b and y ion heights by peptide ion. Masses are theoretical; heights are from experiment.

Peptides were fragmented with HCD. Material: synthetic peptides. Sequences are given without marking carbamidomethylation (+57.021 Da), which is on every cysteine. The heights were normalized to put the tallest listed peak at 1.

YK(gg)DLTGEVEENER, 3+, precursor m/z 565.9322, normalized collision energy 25
136.074,0.030 <imm. Y>
175.119,0.040 <y1>
304.162,0.030 <y2>
338.648,0.040 <y5++>
368.187,0.010 <b5++>
388.183,0.190 <y6++>
396.698,0.020 <b6++>
406.208,0.030 <b2>
418.204,0.160 <y3>
452.704,0.020 <y7++>
461.219,0.130 <b7++>
510.753,0.030 <b8++>
521.235,0.020 <b3>
547.247,0.470 <y4>
575.275,0.020 <b9++>
634.320,0.080 <b4>
676.290,1.000 <y5>
735.367,0.160 <b5>
766.863,0.010 <y12++>
775.358,0.330 <y6>
792.389,0.170 <b6>
904.401,0.050 <y7>
921.431,0.620 <b7>
961.422,0.060 <y8>
1020.500,0.080 <b8>

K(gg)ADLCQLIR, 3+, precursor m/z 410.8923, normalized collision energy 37
175.119,0.980 <y1>
201.147,0.020 <y3++>
215.108,0.010 <b3++>
288.203,0.820 <y2>
314.182,0.260 <b2>
345.192,0.020 <y5++>
401.287,1.000 <y3>
429.209,0.930 <b3>
529.346,0.920 <y4>
542.293,0.480 <b4>
689.376,0.340 <y5>
702.324,0.050 <b5>
802.460,0.040 <y6>
917.487,0.020 <y7>

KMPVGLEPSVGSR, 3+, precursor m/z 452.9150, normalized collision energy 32
175.119,0.150 <y1>
209.624,0.020 <y4++>
301.666,0.500 <y6++>
319.172,0.310 <y3>
418.241,0.280 <y4>
456.264,0.030 <b4>
500.775,0.100 <y10++>
505.273,0.530 <y5>
513.285,0.260 <b5>
602.326,1.000 <y6>
626.369,0.220 <b6>
731.368,0.030 <y7>
755.412,0.100 <b7>
901.474,0.020 <y9>